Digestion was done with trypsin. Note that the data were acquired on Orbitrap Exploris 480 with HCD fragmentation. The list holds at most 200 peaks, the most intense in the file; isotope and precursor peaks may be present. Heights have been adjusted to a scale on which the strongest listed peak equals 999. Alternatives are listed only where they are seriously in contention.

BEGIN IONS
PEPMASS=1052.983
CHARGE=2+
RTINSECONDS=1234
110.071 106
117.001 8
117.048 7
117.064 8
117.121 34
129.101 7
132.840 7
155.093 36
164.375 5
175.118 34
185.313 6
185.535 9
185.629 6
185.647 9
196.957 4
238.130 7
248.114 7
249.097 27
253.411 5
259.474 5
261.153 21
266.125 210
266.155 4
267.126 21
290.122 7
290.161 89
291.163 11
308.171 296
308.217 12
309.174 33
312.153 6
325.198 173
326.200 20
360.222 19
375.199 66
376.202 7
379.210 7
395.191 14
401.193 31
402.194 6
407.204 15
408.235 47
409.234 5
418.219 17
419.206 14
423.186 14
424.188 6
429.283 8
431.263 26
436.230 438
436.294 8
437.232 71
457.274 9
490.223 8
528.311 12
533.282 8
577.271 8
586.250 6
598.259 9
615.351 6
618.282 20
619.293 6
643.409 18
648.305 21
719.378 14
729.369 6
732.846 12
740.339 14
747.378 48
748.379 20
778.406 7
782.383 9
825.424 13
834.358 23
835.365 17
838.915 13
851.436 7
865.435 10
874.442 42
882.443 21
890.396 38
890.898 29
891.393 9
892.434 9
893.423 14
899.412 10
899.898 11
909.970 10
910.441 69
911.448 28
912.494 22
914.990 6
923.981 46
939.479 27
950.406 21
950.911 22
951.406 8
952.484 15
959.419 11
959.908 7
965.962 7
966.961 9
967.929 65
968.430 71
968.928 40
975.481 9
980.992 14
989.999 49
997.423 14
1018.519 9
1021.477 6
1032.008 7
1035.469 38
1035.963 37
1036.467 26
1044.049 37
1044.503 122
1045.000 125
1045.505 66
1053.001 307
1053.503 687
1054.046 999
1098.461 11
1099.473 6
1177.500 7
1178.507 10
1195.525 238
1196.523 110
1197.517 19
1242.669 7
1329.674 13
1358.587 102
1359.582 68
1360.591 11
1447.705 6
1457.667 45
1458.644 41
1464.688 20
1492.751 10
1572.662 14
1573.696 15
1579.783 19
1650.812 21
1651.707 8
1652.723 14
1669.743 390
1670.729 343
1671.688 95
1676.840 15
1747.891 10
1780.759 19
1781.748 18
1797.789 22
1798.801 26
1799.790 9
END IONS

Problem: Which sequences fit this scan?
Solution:
1. GIHQPDVYPTYSEQDAER, 99%

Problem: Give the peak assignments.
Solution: b4 at 436.230 | y14 at 1669.743 | b3 at 308.171 | y10 at 1195.525 | int(HQ) at 266.125 | y10 isotope at 1196.523 | immonium H at 110.071 | y11 at 1358.587 | b3-H2O at 290.161 | y16 2+ isotope at 968.430 | b4 isotope at 437.232 | b8 at 910.441 | y11 isotope at 1359.582 | y3 at 375.199 | y16 2+ at 967.929 | b7 at 747.378 | a4 at 408.235 | y12 at 1457.667 | y16 2+ 2nd isotope at 968.928 | y15-H2O 2+ at 890.396 | y1 at 175.118 | b3 isotope at 309.174 | y15-H2O 2+ isotope at 890.898 | b8 isotope at 911.448 | y15 isotope at 1798.801 | y7 at 834.358 | y15 at 1797.789 | int(HQ) isotope at 267.126 | a8 at 882.443 | b6 at 648.305 | y5 at 618.282 | b7 isotope at 748.379 | y10 2nd isotope at 1197.517 | y15-NH3 at 1780.759 | y15-NH3 isotope at 1781.748 | y7 isotope at 835.365 | b4-H2O at 418.219 | b4-NH3 at 419.206 | y13 at 1572.662 | a7 at 719.378 | y14-NH3 at 1652.723 | b8-NH3 at 893.423 | y8 at 997.423 | b3-H2O isotope at 291.163 | y16-NH3 2+ at 959.419 | y9 at 1098.461 | y11 2nd isotope at 1360.591 | y15 2+ at 899.412 | y10-NH3 at 1178.507 | y10 2+ at 598.259 | y15-H2O 2+ 2nd isotope at 891.393 | y15 2nd isotope at 1799.790 | b8-H2O at 892.434 | y14-H2O at 1651.707 | y4 at 490.223 | b5 at 533.282 | y3 isotope at 376.202 | int(HQ-CO) at 238.130 | y10-H2O at 1177.500 | int(IHQ) at 379.210 | y9 isotope at 1099.473 | b7-H2O at 729.369 | int(PDV) at 312.153 | a4 isotope at 409.234

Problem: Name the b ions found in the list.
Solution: b3, b4, b5, b6, b7 and b8.

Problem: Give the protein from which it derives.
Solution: Beta-lactamase domain protein (Amuc_0238, B2UMD2), residues 119 to 136.